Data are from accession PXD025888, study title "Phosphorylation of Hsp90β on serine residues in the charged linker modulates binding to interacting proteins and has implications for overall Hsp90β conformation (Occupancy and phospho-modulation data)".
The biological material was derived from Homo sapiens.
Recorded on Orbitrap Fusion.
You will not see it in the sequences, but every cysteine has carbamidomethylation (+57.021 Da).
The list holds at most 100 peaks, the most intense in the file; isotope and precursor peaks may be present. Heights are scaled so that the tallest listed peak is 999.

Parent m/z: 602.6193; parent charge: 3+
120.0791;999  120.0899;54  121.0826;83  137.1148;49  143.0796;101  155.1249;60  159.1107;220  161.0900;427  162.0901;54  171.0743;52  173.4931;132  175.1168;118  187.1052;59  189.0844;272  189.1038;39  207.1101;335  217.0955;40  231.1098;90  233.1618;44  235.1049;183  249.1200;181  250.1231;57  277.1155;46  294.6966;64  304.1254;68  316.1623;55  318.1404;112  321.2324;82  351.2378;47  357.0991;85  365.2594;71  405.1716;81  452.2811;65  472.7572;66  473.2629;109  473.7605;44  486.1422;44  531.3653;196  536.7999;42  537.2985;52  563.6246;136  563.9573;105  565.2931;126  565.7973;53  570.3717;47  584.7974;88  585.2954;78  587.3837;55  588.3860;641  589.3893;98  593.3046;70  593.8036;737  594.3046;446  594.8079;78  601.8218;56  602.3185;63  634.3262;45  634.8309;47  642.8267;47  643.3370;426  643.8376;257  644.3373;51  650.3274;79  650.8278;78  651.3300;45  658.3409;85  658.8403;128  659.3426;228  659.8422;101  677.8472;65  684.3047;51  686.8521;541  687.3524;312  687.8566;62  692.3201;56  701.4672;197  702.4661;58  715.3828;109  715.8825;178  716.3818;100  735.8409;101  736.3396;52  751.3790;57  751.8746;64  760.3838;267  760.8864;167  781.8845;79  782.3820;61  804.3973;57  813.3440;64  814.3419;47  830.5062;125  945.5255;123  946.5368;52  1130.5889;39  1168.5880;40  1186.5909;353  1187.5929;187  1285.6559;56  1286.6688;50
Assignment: TSFSVGS[Phospho]DDELGPIR[Label:13C(6)15N(4)]K[Label:13C(6)15N(2)]
Confidence: very strong
Next best: none
Elemental formula: C61[13C]12H119N14[15N]6O30P; Theoretical neutral mass: 1804.8363 Da; Error: -0.1 ppm; Bond coverage: 10 of 15; Protein match: Rho GTPase-activating protein 35 (ARHGAP35, Q9NRY4)
Assigned peaks: 120.0791 imm(F); 121.0826 imm(F) iso1; 137.1148 y1-H2O; 155.1249 y1; 159.1107 int SV-CO; 161.0900 a2; 162.0901 a2 iso1; 171.0743 b2-H2O; 187.1052 int SV; 189.0844 b2; 207.1101 int SF-CO; 217.0955 int SF-H2O; 235.1049 int SF; 294.6966 y5++; 318.1404 b3-H2O; 321.2324 y2; 351.2378 y6++; 405.1716 b4-H2O; 531.3653 y4; 565.2931 y10-H3PO4++; 565.7973 y10-H3PO4++ iso1; 588.3860 y5; 589.3893 y5 iso1; 593.8036 y11-H3PO4++; 594.3046 y11-H3PO4++ iso1; 594.8079 y11-H3PO4++ iso2; 643.3370 y12-H3PO4++; 643.8376 y12-H3PO4++ iso1; 644.3373 y12-H3PO4++ iso2; 686.8521 y13-H3PO4++; 687.3524 y13-H3PO4++ iso1; 687.8566 y13-H3PO4++ iso2; 692.3201 y12++; 701.4672 y6; 702.4661 y6 iso1; 735.8409 y13++; 736.3396 y13++ iso1; 760.3838 y14-H3PO4++; 760.8864 y14-H3PO4++ iso1; 830.5062 y7; 945.5255 y8; 946.5368 y8 iso1; 1186.5909 y11-H3PO4; 1187.5929 y11-H3PO4 iso1; 1285.6559 y12-H3PO4; 1286.6688 y12-H3PO4 iso1